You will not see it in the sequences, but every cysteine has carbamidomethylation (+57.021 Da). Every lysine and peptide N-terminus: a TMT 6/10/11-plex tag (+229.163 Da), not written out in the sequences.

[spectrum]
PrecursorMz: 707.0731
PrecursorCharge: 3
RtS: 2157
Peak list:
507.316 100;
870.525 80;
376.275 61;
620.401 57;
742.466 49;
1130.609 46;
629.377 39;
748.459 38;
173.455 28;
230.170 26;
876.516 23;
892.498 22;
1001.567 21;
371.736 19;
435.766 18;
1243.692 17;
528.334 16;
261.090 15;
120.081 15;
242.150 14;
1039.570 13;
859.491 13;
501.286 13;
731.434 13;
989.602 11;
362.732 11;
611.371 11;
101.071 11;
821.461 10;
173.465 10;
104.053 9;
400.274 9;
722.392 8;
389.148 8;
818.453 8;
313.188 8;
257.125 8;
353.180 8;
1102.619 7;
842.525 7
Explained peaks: y1 (376.275), y2 (507.316), y3 (620.401), y4 (748.459), y5 (876.516), y6 (989.602), b2 (400.274), b3 (528.334), b4 (629.377), b5 (742.466), b6 (870.525), b7 (1001.567), b8 (1130.609), b9 (1243.692), y4-NH3 (731.434), y5-NH3 (859.491), b4-H2O (611.371), a6 (842.525), a8 (1102.619), int(LQ) (242.150), int(QQ) (257.125), int(ME) (261.090), int(QME) (389.148), Q immonium (101.071), M immonium (104.053), whole tag (230.170)
Peptide: AVQTLQMELQQIMK
Chance of being right: 99%
Modifications: only the fixed ones | Molecular formula: C87[13C]8H165N21[15N]2O26S2 | Mass error: +1.3 ppm | Explained intensity: 79% | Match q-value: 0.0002 | Species: Homo sapiens | Neutral mass: 2118.197 Da

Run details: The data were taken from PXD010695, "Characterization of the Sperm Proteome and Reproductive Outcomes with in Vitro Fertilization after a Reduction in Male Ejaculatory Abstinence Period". Species of origin: Homo sapiens. The sample: material: sperm from semen; clinical group: normal. Digestion protease: trypsin. For these measurements the instrument was Orbitrap Fusion and fragmentation was done by HCD.